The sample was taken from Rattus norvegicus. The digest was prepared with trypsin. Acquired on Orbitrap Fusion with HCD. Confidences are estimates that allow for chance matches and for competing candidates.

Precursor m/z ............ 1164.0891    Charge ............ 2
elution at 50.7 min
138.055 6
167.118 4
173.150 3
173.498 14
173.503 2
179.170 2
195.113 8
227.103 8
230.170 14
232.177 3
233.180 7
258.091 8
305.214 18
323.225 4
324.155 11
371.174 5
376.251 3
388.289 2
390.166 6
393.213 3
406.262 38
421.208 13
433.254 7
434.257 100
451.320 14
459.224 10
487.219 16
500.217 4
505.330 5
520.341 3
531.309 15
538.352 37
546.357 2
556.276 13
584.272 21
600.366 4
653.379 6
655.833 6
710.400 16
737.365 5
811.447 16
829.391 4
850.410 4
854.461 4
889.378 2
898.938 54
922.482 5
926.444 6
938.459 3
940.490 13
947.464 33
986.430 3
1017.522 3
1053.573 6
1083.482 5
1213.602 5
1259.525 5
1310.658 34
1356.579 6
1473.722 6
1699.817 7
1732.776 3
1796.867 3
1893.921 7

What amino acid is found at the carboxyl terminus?
It is lysine (K).

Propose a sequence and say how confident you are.
  [+304.2071]-EPPPEYPC[+57.0215]IETGDSK[+304.2071] - 99%

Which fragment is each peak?
internal PP-CO = 167.12; internal PP = 195.11; internal PE = 227.10; internal PC[+57.0215] = 258.09; cleaved tag = 305.21; internal PPE = 324.16; internal PC[+57.0215]I = 371.17; internal PEY = 390.17; a1 = 406.26; internal PPPE = 421.21; b1 = 434.26; y1 = 451.32; internal PPEY = 487.22; internal PC[+57.0215]IE = 500.22; y2-H2O = 520.34; b2 = 531.31; y2 = 538.35; internal PPPEY = 584.27; a3 = 600.37; y3 = 653.38; y9^2 = 655.83; y4 = 710.40; y10^2 = 737.37; y5 = 811.45; y12^2 = 850.41; b5 = 854.46; y13^2 = 898.94; y6-H2O = 922.48; y14-H2O^2 = 938.46; y6 = 940.49; y14^2 = 947.46; b6 = 1017.52; y7 = 1053.57; y8 = 1213.60; y9 = 1310.66; y10 = 1473.72; y12 = 1699.82; y13 = 1796.87; y14 = 1893.92